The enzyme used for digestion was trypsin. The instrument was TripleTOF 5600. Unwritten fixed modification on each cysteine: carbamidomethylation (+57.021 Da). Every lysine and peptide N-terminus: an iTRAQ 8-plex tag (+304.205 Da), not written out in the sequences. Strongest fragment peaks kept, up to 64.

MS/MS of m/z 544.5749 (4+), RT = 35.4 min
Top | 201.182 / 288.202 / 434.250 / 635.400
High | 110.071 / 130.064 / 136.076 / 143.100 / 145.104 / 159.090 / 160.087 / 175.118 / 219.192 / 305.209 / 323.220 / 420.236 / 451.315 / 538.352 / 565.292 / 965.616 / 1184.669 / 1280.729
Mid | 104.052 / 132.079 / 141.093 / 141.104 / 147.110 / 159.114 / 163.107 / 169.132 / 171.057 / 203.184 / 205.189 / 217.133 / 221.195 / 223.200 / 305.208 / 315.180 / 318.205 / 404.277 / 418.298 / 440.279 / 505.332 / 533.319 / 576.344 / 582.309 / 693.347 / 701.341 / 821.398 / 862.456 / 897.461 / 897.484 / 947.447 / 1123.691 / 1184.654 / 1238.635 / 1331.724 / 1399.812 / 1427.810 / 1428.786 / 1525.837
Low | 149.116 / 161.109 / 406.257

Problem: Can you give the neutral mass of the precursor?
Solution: 2174.270 Da. Working: subtract the proton mass 1.00728 from the m/z, then multiply by 4.

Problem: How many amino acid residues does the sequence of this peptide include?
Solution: 10 amino acid residues.

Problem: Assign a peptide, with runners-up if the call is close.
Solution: DIKWEFIPSK
Confidence: 99%

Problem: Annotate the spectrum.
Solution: 635.40 = y3 | 159.09 = W immonium | 420.24 = b1 | 451.32 = y1 | 965.62 = b3 | 1280.73 = b5 | 305.21 = whole tag | 538.35 = y2 | 1427.81 = b6 | 576.34 = b4++ | 318.21 = y3++ | 1399.81 = a6 | 533.32 = b2 | 505.33 = a2

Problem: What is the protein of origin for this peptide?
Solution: V-type proton ATPase catalytic subunit A (Atp6v1a, P50516), residues 130 to 139.

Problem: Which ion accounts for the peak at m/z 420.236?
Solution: The peak at m/z 420.236 belongs to b1, i.e. the first residue (D), charge 1+.

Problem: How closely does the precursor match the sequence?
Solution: The computed m/z is 544.5790; the error is therefore -7.5 ppm.